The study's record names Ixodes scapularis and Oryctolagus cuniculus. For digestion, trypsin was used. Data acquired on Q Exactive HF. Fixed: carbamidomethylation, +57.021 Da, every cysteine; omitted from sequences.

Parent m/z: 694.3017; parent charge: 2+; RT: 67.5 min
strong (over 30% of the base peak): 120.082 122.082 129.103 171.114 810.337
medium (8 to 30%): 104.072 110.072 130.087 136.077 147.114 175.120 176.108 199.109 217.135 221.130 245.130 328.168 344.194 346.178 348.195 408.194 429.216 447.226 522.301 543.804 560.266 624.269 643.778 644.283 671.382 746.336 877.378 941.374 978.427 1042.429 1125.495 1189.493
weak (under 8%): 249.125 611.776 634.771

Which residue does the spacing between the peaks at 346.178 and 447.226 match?
Taking the difference yields 101.048, in agreement with threonine (T), residue mass 101.048.

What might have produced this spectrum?
#1 TPFTMGETDNM[Oxidation]K (99%)

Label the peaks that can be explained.
120.08 [F immonium] | 129.10 [y1-H2O] | 130.09 [y1-NH3] | 147.11 [y1] | 171.11 [a2] | 199.11 [b2] | 217.14 [PF-CO internal] | 221.13 [FT-CO internal] | 245.13 [PF internal] | 249.13 [FT internal] | 328.17 [b3-H2O] | 344.19 [y3-CH4SO] | 346.18 [b3] | 408.19 [y3] | 429.22 [b4-H2O] | 447.23 [b4] | 611.78 [y11-CH4SO++] | 624.27 [y5] | 634.77 [y11-H2O++] | 643.78 [y11++] | 644.28 [y11++ isotope] | 746.34 [y7-CH4SO] | 810.34 [y7] | 877.38 [y8-CH4SO] | 941.37 [y8] | 978.43 [y9-CH4SO] | 1042.43 [y9] | 1125.50 [y10-CH4SO] | 1189.49 [y10]

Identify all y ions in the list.
y1, y3, y5, y7, y8, y9, y10 and y11.

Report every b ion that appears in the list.
b2, b3 and b4.

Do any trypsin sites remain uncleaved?
It has none.